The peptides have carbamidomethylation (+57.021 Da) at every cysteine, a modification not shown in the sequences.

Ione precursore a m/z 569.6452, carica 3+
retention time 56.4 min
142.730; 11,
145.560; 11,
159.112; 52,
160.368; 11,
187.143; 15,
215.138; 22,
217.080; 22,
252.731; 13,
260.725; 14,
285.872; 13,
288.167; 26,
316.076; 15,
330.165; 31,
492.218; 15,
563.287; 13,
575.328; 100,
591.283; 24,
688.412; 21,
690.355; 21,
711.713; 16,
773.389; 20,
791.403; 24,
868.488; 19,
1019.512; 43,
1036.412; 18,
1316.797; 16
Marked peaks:
ion	m/z
internal TL-28	187.143
internal TL	215.138
y5^2	288.167
internal TLD	330.165
b4	492.218
y5	575.328
b5	591.283
y6	688.412
b6	690.355
b7-18	773.389
b7	791.403
b9	1019.512
Sequences that fit: {"RYGDVVTLDIPVFGR": "90%"}
Mods: none
Elemental formula: C78H123N21O22
Calculated monoisotopic mass: 1705.9152 Da
Precursor error: -0.8 ppm
Matched intensity: 60%
Cleavages seen: 6 of 14
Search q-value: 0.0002
Precursor neutral mass: 1705.914 Da

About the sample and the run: Sample source (organism): Mycolicibacterium smegmatis. FLAG pull-downs were used to find interaction partners of the essential transcription factor CarD and of ApeB in Mycobacterium smegmatis. Eluates from CarD-FLAG, ApeB-FLAG and untagged wild-type strains were analysed at exponential and stationary growth phase, one run each. Conditions of this sample: material: cells; genotype: wild type (untagged); time: stationary phase (24 h); medium: Middlebrook 7H9 with 0.2% glycerol and 0.05% Tween 80; extract: anti-FLAG immunoprecipitation eluate. For digestion, trypsin was used. Fragmentation: HCD; instrument: Orbitrap Fusion Lumos.